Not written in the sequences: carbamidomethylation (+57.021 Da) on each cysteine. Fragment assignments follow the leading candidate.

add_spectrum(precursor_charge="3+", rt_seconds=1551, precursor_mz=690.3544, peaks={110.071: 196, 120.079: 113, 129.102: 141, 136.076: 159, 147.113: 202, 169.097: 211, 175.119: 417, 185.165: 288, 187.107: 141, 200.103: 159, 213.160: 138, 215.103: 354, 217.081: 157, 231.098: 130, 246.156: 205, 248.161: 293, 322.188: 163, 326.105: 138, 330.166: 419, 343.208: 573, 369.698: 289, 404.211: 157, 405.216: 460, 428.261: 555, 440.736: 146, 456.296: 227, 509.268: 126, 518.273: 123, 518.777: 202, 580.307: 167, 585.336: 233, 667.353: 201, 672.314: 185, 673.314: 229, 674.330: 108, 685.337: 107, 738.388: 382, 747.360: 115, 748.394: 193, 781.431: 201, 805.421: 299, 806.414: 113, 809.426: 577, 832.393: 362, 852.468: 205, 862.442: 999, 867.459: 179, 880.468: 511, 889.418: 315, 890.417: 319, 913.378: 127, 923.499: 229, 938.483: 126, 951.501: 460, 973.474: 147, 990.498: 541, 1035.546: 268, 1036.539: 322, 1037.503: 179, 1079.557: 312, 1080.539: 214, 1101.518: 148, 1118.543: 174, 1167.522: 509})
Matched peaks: {"175.12": "y_1 +R", "246.16": "y_2 +A", "343.21": "y_3 +P", "456.30": "y_4 +I", "585.34": "y_5 +E", "748.39": "y_6 +Y", "805.42": "y_7 +G", "862.44": "y_8 +G", "990.50": "y_9 +Q", "667.35": "b_7", "738.39": "b_8 +A", "369.70": "b_8++", "809.43": "b_9 +A", "405.22": "b_9++", "880.47": "b_10 +A", "440.74": "b_10++", "951.50": "b_11 +A", "1079.56": "b_12 +Q", "973.47": "y_9-NH3", "806.41": "y_17-H2O++", "781.43": "a_9", "852.47": "a_10", "923.50": "a_11", "169.10": "int PA", "200.10": "int AQ", "136.08": "immonium Y"}
Proposed peptide: RGPEAVGAAAAQQGGYEIPAR - secure
Mods: none
Formula: C88H141N29O29
Theoretical neutral mass: 2068.0450 Da
Explained intensity: 51%
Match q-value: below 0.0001
Protein's organism: Bos taurus
Precursor neutral mass: 2068.041 Da
Order not fixed by the main ion series: R1-G7
Looks chimeric with: VDEPASSLAAYQK/2 at m/z 689.84, with y_1 147.11, b_2 215.10, y_4 509.27, y_5 580.31, y_8 867.46, y_10 1035.55

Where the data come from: The sample material stems from Bos taurus. Experimental condition: strain: Holstein; material: rumen epithelium. Enzyme: trypsin. Acquired on Q Exactive HF with HCD.